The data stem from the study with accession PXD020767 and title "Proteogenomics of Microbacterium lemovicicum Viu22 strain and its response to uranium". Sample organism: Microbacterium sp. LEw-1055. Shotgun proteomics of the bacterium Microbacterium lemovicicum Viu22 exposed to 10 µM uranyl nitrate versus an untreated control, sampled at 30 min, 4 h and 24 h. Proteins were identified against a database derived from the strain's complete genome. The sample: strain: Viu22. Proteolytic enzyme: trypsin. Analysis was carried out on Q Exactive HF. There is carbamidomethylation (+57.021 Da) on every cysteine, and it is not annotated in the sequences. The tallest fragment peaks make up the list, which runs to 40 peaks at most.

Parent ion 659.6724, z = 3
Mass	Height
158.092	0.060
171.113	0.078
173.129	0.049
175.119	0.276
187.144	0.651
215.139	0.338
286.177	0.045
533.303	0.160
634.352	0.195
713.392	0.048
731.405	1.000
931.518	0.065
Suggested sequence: TLAANMDESLTVPTATSVR, probability 0.90
Modifications: none
Molecular formula: C82H141N23O31S
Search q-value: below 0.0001
Measured neutral mass: 1975.995 Da
Order not shown by the fragments: T1-L2, A4-L10, T11-V12, A15-V18
Assigned peaks:
- 175.119: y1+
- 533.303: y5+
- 634.352: y6+
- 731.405: y7+
- 931.518: y9+
- 215.139: b2+
- 286.177: b3+
- 158.092: y1-NH3+
- 713.392: y7-H2O+
- 187.144: a2+